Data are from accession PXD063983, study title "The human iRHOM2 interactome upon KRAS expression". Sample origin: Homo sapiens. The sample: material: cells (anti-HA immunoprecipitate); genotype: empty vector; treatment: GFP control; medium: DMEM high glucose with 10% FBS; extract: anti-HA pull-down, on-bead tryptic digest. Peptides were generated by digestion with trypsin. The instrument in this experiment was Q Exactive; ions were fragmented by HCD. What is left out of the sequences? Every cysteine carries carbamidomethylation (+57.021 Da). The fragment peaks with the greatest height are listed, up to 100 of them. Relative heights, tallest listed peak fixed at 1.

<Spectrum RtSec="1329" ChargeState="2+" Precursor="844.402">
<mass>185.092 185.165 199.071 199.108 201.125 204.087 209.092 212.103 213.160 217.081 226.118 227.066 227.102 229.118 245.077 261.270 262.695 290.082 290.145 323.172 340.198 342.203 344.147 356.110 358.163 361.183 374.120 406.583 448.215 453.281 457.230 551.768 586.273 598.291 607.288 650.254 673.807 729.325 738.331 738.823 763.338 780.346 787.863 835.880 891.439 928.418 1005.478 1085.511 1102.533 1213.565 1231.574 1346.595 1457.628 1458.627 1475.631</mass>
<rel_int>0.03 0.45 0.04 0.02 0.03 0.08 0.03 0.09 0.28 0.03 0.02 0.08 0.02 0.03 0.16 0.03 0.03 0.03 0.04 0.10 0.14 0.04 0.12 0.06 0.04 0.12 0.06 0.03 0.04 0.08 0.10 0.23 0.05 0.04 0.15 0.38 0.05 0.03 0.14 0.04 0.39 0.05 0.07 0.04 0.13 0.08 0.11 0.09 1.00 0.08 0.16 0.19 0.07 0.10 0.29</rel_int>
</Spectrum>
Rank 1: IVEDEPNKICEADR (confidence 99%)
Formula: C69H114N20O27S
Calculated monoisotopic mass: 1686.7883 Da
Cleavages seen: 11 of 13
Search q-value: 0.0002
Taxon: Homo sapiens
Residues the ladder does not order: C10-E11, D13-R14
Explained peaks:
290.145,y2+
361.183,y3+
650.254,y5+
763.338,y6+
891.439,y7+
1005.478,y8+
1102.533,y9+
551.768,y9++
1231.574,y10+
1346.595,y11+
673.807,y11++
1475.631,y12+
738.331,y12++
787.863,y13++
213.160,b2+
342.203,b3+
457.230,b4+
586.273,b5+
1085.511,y9-NH3+
1213.565,y10-H2O+
607.288,y10-H2O++
1457.628,y12-H2O+
1458.627,y12-NH3+
729.325,y12-H2O++
780.346,b7-NH3+
185.165,a2+
835.880,prec-NH3++
199.108,internal EP-CO
201.125,internal VE-CO
209.092,internal EP-H2O
212.103,internal PN
217.081,internal ED-CO
227.066,internal ED-H2O
227.102,internal EP
229.118,internal VE
245.077,internal ED
290.082,internal CE
340.198,internal PNK
344.147,internal VED
356.110,internal EDE-H2O
374.120,internal EDE
453.281,internal PNKI